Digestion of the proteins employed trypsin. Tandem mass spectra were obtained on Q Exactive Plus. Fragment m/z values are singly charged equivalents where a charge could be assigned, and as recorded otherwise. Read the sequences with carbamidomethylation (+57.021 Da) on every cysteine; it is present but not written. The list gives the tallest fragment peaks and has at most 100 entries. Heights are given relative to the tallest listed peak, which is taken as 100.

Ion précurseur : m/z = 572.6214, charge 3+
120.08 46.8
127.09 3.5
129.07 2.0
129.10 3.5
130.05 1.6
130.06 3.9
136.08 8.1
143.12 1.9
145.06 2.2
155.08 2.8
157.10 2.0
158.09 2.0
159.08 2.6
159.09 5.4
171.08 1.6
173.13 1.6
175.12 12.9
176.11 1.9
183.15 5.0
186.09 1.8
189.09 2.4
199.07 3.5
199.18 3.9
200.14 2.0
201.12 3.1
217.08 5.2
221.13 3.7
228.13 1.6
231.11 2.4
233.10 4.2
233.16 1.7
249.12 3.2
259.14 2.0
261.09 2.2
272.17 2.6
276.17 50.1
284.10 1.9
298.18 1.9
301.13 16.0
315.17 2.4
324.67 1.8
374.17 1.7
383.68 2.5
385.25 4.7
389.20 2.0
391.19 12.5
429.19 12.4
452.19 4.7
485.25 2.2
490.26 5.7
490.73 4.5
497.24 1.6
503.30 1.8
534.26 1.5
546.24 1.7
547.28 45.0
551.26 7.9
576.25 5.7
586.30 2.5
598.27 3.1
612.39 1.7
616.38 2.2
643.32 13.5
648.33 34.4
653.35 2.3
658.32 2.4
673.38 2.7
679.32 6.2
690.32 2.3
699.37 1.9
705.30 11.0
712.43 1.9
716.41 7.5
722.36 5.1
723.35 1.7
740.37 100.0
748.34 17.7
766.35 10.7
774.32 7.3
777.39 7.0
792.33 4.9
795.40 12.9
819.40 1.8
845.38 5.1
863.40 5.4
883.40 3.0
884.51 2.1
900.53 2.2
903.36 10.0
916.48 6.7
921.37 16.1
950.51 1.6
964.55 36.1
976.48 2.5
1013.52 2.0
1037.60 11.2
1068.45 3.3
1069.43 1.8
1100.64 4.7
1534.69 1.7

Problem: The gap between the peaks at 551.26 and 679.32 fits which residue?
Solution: Gap of 128.06 observed, consistent with residue mass 128.06 for glutamine (Q).

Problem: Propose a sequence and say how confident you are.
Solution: AEHNVQSPLPGTFYR [0.99]

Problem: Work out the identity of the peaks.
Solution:
  740.37 y6
  120.08 Imm-F
  748.34 b7-H2O
  643.32 y5
  175.12 y1
  766.35 b7
  136.08 Imm-Y
  551.26 b5
  679.32 b6
  863.40 b8
  722.36 y6-H2O
  845.38 b8-H2O
  452.19 b4
  976.48 b9
  383.68 b7++
  586.30 y4
  315.17 int. VQS
  485.25 y3
  158.09 y1-NH3
  298.18 int. SPL
  723.35 y6-NH3
  950.51 y8

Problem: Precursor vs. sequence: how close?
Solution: Theoretical m/z = 572.6215, thus error = -0.2 ppm.

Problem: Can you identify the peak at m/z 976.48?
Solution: m/z 976.48 is assigned as b9, that is, the first 9 residues (AEHNVQSPL), charge 1+.

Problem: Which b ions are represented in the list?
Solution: b4, b5, b6, b7, b8 and b9.

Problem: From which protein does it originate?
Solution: Biotin carboxyl carrier protein of acetyl-CoA carboxylase (accB_2, A0A5E5R679), residues 2 to 16; it is shared, with other genes numbering 1.